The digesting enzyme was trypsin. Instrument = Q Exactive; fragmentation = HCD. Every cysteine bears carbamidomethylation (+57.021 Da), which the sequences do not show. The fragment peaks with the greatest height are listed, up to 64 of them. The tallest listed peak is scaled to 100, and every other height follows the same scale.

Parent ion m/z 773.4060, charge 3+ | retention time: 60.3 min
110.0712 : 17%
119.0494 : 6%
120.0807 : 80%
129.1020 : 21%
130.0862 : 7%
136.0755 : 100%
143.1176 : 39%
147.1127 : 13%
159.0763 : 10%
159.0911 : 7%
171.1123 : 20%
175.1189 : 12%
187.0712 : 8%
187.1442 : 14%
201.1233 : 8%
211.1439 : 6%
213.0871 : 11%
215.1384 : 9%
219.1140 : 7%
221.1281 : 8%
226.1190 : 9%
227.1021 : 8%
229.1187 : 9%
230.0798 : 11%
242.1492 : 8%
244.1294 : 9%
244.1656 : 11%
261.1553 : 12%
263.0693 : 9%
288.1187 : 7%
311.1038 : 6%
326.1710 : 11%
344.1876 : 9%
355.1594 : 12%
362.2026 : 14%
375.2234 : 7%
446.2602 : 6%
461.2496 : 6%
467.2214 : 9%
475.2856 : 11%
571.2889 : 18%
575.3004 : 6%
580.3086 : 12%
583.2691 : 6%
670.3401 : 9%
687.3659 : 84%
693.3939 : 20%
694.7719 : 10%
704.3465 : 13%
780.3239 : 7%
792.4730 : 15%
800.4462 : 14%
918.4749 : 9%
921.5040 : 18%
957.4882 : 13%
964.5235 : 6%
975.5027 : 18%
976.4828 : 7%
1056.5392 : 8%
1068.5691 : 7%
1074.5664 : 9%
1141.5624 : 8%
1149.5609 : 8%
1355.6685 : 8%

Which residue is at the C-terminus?
K, lysine.

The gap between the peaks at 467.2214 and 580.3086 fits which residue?
The step is 113.0872; leucine or isoleucine (L/I) has residue mass 113.0841 and matches it.

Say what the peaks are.
147.1127 y1 +K | 261.1553 y2 +N | 362.2026 y3 +T | 475.2856 y4 +I | 687.3659 y6 +PD | 344.1876 y6^2+ | 800.4462 y7 +I | 1149.5609 y10 +GEY | 575.3004 y10^2+ | 215.1384 b2 +LT | 467.2214 b4 +HD | 580.3086 b5 +L | 693.3939 b6 +L | 792.4730 b7 +V | 921.5040 b8 +E | 461.2496 b8^2+ | 1068.5691 b9 +F | 1355.6685 b12 +TGE | 129.1020 y1-H2O | 130.0862 y1-NH3 | 244.1294 y2-NH3 | 670.3401 y6-NH3 | 975.5027 y17-NH3^2+ | 187.1442 a2 | 159.0763 internal-TG | 187.0712 internal-GE | 201.1233 internal-DL-CO | 211.1439 internal-IP | 213.0871 internal-PD | 229.1187 internal-DL | 288.1187 internal-TGE | 326.1710 internal-IPD | 110.0712 Imm-H | 120.0807 Imm-F | 136.0755 Imm-Y

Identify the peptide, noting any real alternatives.
LTHDLLVEFTGEYIPDITNK, near certain

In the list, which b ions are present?
b2, b4, b5, b6, b7, b8, b9 and b12.